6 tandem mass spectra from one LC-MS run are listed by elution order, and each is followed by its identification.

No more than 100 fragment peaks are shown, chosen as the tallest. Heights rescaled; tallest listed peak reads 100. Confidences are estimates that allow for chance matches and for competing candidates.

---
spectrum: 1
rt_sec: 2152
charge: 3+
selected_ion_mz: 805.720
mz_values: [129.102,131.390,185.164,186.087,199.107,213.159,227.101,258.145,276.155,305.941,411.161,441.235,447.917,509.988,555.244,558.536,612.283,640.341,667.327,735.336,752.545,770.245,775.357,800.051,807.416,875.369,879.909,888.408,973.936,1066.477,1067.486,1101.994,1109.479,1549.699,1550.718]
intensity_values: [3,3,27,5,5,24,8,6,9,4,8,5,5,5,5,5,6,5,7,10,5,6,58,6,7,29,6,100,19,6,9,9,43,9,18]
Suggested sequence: LVAGQGNPEPTELPHPSEGNDEK
P(correct): 0.90
Runners-up: n/a
Fragment annotation: y1-H2O (129.102), a2 (185.164), int. GQ (186.087), int. PT (199.107), b2 (213.159), int. PE (227.101), y2-H2O (258.145), y2 (276.155), int. PTEL (441.235), y10^2 (555.244), b7 (640.341), int. PEPTEL (667.327), y14^2 (775.357), precursor-NH3^3 (800.051), y8 (875.369), y16^2 (888.408), y18^2 (973.936), y20^2 (1066.477), y21^2 (1101.994), y10 (1109.479), y14 (1549.699)

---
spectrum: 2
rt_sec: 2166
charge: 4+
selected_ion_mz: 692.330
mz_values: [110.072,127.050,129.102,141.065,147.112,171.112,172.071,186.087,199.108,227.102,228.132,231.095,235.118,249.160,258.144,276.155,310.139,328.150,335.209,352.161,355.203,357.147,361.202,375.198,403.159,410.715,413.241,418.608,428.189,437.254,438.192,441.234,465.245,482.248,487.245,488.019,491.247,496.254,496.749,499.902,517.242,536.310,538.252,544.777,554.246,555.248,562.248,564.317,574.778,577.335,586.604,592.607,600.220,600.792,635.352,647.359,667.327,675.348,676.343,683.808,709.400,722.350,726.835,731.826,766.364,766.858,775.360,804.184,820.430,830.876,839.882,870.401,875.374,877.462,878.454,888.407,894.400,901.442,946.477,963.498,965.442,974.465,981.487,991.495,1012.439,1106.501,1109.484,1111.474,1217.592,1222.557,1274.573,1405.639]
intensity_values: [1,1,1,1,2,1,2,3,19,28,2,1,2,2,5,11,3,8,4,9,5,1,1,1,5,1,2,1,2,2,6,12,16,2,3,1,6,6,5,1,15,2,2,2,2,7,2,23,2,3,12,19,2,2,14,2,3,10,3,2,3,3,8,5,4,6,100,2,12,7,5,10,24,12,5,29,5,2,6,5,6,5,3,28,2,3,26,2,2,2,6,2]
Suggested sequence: VDHLVAGQGNPEPTELPHPSEGNDEK
P(correct): 0.99
Runners-up: n/a
Fragment annotation: imm. H (110.072), y1-H2O (129.102), y1 (147.112), int. VA (171.112), int. GN (172.071), int. GQ (186.087), int. PT (199.108), int. PE (227.102), int. VAG (228.132), int. PH (235.118), y2-H2O (258.144), y2 (276.155), int. EPT-H2O (310.139), int. EPT (328.150), b3 (352.161), b8^2 (410.715), a4 (437.254), y8^2 (438.192), int. PTEL (441.234), b4 (465.245), b10-H2O^2 (487.245), b10^2 (496.254), y14^3 (517.242), b11^2 (544.777), int. PEPTE (554.246), y10^2 (555.248), y5 (562.248), b5 (564.317), y16^3 (592.607), b12-NH3^2 (600.792), b6 (635.352), int. PEPTEL (667.327), int. PTELPH (675.348), y13^2 (726.835), y14-H2O^2 (766.364), y14^2 (775.360), b8 (820.430), y15-H2O^2 (830.876), y15^2 (839.882), y8 (875.374), b9 (877.462), y16^2 (888.407), b18^2 (946.477), a10 (963.498), b10-NH3 (974.465), b10 (991.495), y9 (1012.439), y10 (1109.484), b12 (1217.592), y11 (1222.557)

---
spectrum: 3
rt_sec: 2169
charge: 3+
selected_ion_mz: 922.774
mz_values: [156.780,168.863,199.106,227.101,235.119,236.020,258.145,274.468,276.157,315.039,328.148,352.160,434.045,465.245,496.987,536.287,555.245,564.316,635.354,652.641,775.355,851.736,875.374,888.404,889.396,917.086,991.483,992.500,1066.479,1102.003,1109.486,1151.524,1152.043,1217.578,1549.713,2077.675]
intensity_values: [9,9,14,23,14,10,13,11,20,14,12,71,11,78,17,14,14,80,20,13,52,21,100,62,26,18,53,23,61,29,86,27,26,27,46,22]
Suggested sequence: VDHLVAGQGNPEPTELPHPSEGNDEK
P(correct): 0.90
Runners-up: n/a
Fragment annotation: int. PT (199.106), int. PE (227.101), int. PH (235.119), y2-H2O (258.145), y2 (276.157), int. EPT (328.148), b3 (352.160), b4 (465.245), y10^2 (555.245), b5 (564.316), b6 (635.354), y14^2 (775.355), y8 (875.374), y16^2 (888.404), precursor-NH3^3 (917.086), b10 (991.483), y20^2 (1066.479), y21^2 (1102.003), y10 (1109.486), y22^2 (1151.524), b12 (1217.578), y14 (1549.713)

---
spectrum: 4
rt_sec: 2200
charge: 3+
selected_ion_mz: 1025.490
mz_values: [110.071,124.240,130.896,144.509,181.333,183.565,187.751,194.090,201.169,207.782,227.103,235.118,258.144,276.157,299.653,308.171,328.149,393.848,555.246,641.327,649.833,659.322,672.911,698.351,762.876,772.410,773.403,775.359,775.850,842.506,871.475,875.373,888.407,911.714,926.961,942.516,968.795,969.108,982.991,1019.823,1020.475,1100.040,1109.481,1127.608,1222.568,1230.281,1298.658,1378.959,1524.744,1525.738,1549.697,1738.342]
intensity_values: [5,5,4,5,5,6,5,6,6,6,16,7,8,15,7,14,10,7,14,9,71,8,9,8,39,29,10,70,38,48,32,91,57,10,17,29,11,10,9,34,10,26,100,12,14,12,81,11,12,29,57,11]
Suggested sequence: LGHVDHLVAGQGNPEPTELPHPSEGNDEK isolated at M+1
P(correct): 0.90
Runners-up: n/a
Fragment annotation: imm. H (110.071), int. PE (227.103), int. PH (235.118), y2-H2O (258.144), y2 (276.157), b3 (308.171), int. EPT (328.149), y10^2 (555.246), b13^2 (649.833), b6 (659.322), b14^2 (698.351), b15^2 (762.876), b7 (772.410), y14^2 (775.359), b8 (871.475), y8 (875.373), y16^2 (888.407), b9 (942.516), b19^2 (982.991), b21^2 (1100.040), y10 (1109.481), y11 (1222.568), b13 (1298.658), b15 (1524.744), b15+i (1525.738), y14 (1549.697)

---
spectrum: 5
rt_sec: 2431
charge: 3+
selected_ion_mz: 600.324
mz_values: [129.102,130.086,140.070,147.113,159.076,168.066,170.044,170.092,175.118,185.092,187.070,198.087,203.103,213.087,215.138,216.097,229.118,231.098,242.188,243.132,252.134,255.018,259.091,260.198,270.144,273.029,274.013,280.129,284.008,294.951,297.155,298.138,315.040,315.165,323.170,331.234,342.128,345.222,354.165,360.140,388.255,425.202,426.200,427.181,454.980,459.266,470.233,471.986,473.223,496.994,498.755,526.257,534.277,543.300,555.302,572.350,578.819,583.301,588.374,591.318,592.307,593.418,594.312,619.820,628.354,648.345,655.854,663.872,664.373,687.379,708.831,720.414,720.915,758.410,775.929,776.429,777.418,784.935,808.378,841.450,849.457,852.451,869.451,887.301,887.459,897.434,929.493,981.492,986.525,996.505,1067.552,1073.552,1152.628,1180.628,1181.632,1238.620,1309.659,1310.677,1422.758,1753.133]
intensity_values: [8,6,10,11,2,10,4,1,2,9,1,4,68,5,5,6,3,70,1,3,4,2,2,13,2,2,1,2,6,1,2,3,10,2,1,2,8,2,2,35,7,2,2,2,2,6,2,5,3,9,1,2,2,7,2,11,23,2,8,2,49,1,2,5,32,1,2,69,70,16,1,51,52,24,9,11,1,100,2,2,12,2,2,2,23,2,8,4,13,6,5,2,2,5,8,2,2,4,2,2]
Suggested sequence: TEELAVARPEDTVGALK
P(correct): 0.99
Runners-up: n/a
Fragment annotation: y1-H2O (129.102), y1-NH3 (130.086), y1 (147.113), a2 (203.103), b2-H2O (213.087), int. EL-CO (215.138), b2 (231.098), y2-H2O (242.188), int. EL (243.132), int. EE (259.091), y2 (260.198), y3 (331.234), b3-H2O (342.128), b3 (360.140), y4 (388.255), b4 (473.223), y10^2 (543.300), y11^2 (578.819), y6 (588.374), y12^2 (628.354), y13^2 (663.872), y13^2+i (664.373), y14^2 (720.414), y14^2+i (720.915), y15-H2O^2 (775.929), y15-NH3^2 (776.429), y15^2 (784.935), y16^2 (849.457), b8-H2O (852.451), y9 (929.493)

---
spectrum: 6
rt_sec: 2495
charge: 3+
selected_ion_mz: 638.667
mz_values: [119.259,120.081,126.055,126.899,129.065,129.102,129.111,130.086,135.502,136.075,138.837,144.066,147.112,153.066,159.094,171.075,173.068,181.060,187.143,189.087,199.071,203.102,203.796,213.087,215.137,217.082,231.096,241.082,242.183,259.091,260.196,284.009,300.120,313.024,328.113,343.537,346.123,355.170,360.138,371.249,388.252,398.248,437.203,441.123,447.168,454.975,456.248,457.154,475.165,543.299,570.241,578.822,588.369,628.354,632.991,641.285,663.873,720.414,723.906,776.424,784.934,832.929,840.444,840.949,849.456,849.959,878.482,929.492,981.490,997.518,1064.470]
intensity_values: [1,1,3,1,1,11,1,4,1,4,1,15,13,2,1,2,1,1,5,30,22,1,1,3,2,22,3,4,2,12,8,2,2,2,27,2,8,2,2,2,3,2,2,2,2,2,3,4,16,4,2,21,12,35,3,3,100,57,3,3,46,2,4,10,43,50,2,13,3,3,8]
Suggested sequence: DTEELAVARPEDTVGALK
P(correct): 0.99
Runners-up: n/a
Fragment annotation: int. GA (129.065), y1-H2O (129.102), y1-NH3 (130.086), y1 (147.112), a2 (189.087), b2-H2O (199.071), int. TE-CO (203.102), int. TE-H2O (213.087), b2 (217.082), int. TE (231.096), int. EE-H2O (241.082), int. EE (259.091), y2 (260.196), b3-H2O (328.113), b3 (346.123), int. TEE (360.138), y4 (388.252), int. AVAR (398.248), a4 (447.168), y9-H2O^2 (456.248), b4-H2O (457.154), b4 (475.165), y10^2 (543.299), b5-H2O (570.241), y11^2 (578.822), y6 (588.369), y12^2 (628.354), precursor-NH3^3 (632.991), b6-H2O (641.285), y13^2 (663.873), y14^2 (720.414), y15-NH3^2 (776.424), y15^2 (784.934), y16-H2O^2 (840.444), y16-NH3^2 (840.949), y16^2 (849.456), y16^2+i (849.959), y9 (929.492)

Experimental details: Taxon: Homo sapiens. These are HCD spectra.